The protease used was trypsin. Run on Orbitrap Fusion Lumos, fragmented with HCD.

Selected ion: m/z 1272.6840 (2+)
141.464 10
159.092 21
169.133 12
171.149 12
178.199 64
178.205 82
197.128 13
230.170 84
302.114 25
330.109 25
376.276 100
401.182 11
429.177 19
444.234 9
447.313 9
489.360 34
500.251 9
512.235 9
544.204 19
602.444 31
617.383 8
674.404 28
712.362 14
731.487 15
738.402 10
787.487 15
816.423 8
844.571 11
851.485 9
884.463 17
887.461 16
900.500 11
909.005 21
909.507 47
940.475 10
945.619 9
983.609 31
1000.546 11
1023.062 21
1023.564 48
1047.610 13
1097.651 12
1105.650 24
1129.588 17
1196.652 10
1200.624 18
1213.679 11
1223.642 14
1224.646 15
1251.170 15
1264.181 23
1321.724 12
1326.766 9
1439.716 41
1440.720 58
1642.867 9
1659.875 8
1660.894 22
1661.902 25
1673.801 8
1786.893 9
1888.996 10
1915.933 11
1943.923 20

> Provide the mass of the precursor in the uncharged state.
It comes to 2543.353 Da, via (m/z − 1.00728) × 2.

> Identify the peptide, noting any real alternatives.
1. VVWDLDRPLETDC[Carbamidomethyl]TLELLK[TMT6plex] | very high

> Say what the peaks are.
159.092: immonium W
171.149: a2
230.170: intact tag
376.276: y1
401.182: internal VWD
489.360: y2
500.251: b4
602.444: y3
731.487: y4
844.571: y5
884.463: b7
900.500: y13-NH3++
909.005: y13++
945.619: y6
1023.062: y15++
1023.564: y15++ iso1
1105.650: y7
1223.642: b10
1224.646: b10 iso1
1264.181: prec-NH3++
1321.724: y9
1439.716: b12
1440.720: b12 iso1
1660.894: y12
1661.902: y12 iso1

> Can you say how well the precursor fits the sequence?
Calculated m/z: 1272.6827; error: +1.0 ppm.

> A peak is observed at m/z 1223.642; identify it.
m/z 1223.642 is due to b10, that is, the first 10 residues (VVWDLDRPLE), charge 1+.